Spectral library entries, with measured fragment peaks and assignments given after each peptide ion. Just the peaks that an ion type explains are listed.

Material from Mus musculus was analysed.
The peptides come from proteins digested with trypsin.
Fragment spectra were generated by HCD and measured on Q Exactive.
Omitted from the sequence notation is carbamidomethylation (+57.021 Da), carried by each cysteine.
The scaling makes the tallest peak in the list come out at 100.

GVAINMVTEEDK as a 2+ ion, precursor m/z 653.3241
102.0560|3% = imm E; 129.1027|100% = a2; 130.0868|5% = y1-NH3; 147.1128|22% = y1; 157.0976|81% = b2; 157.1340|42% = internal AI-CO; 185.1289|6% = internal AI; 218.0968|5% = internal NM-CO;
228.1347|98% = b3; 231.0978|5% = internal TE; 246.0909|11% = internal NM; 262.1408|16% = y2; 299.1714|14% = internal AIN; 313.2252|12% = a4; 341.2210|3% = b4; 345.1606|5% = internal NMV;
359.1769|4% = internal INM; 373.1708|13% = y3-H2O; 391.1827|11% = y3; 430.2099|3% = internal AINM; 446.2102|3% = internal NMVT; 475.1660|4% = internal TEED; 502.2144|5% = y4-H2O; 520.2269|12% = y4;
621.2729|60% = y5; 720.3397|43% = y6; 851.3827|31% = y7; 965.4246|90% = y8; 1078.5018|24% = y9; 1149.5486|22% = y10
P(correct): 99%

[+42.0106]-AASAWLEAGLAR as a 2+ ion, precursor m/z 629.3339
159.0918|22% = imm W; 175.1192|17% = y1; 185.0910|15% = b2; 254.1120|100% = b3-H2O; 325.1498|86% = b4-H2O; 343.1636|18% = b4; 416.2630|18% = y4; 529.2413|20% = b5;
616.3397|60% = y6; 729.4218|75% = y7; 915.4953|93% = y8
P(correct): 99%

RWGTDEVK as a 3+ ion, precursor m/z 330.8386
72.0815|46% = imm V; 74.0608|35% = y1++; 84.0451|74% = imm E-H2O; 84.0814|90% = imm K-NH3; 88.0399|18% = imm D; 102.0555|26% = imm E; 112.0873|14% = imm R-NH3; 129.1025|84% = y1-H2O;
130.0865|70% = y1-NH3; 147.1129|100% = y1; 246.1812|10% = y2; 400.2100|12% = b3; 490.2568|5% = y4; 598.2739|7% = b5-H2O
P(correct): 90%

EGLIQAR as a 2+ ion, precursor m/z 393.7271
84.0451|7% = imm E-H2O; 86.0971|100% = imm L/I; 101.0715|7% = imm Q; 102.0555|5% = a1; 158.0920|3% = y1-NH3; 169.0603|3% = b2-H2O; 175.1191|15% = y1; 187.0714|4% = b2;
242.1507|2% = internal IQ; 244.1519|3% = y4++; 246.1562|15% = y2; 357.1873|4% = y3-NH3; 374.2146|25% = y3; 385.2166|2% = precursor-NH3++; 487.3001|13% = y4
P(correct): 98%

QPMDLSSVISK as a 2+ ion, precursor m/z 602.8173
84.0450|25% = imm Q-NH3; 84.0815|31% = imm K-NH3; 86.0970|100% = imm L/I; 101.0715|48% = a1; 104.0533|36% = imm M; 129.1024|39% = y1-H2O; 130.0866|19% = y1-NH3; 147.1127|36% = y1;
183.1120|6% = internal LS-H2O; 201.1231|58% = internal LS; 208.1082|21% = b2-H2O; 209.0926|36% = b2-NH3; 216.1345|14% = y2-H2O; 219.0791|14% = internal MD-CO; 229.1184|7% = internal DL; 234.1448|100% = y2;
247.0744|28% = internal MD; 256.1288|6% = internal SSV-H2O; 274.1397|8% = internal SSV; 340.1324|46% = b3-NH3; 347.2278|34% = y3; 454.1790|7% = b4-H2O; 455.1591|66% = b4-NH3; 533.3287|14% = y5;
568.2433|13% = b5-NH3; 593.8105|93% = precursor-H2O++; 620.3622|68% = y6; 741.3219|19% = b7-H2O; 840.3942|38% = b8-H2O; 848.4724|38% = y8; 953.4746|25% = b9-H2O; 979.5128|23% = y9
P(correct): 99%

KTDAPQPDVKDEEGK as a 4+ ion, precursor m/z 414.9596
129.1023|71% = y1-H2O; 130.0864|20% = y1-NH3; 147.1130|32% = y1; 185.0919|17% = internal PD-CO; 186.1242|9% = y2-H2O; 187.1077|19% = y2-NH3; 204.1343|44% = y2; 213.0871|63% = internal PD;
226.1187|29% = internal PQ; 288.1180|5% = internal TDA; 312.1545|15% = internal PDV; 315.1666|14% = y3-H2O; 327.1670|7% = b3-H2O; 333.1793|9% = y3; 339.5015|9% = y9+++; 345.1767|18% = b3;
353.1754|12% = y6++; 398.2036|25% = b4-H2O; 399.1912|5% = b4-NH3; 402.7094|32% = y7++; 444.2103|10% = y4-H2O; 460.2221|14% = y8++; 462.2180|15% = y4; 485.2707|5% = a5;
508.7480|100% = y9++; 513.2671|24% = b5; 564.2623|19% = y10-NH3++; 577.2463|46% = y5; 705.3401|43% = y6; 804.4081|38% = y7; 919.4402|29% = y8
P(correct): 99%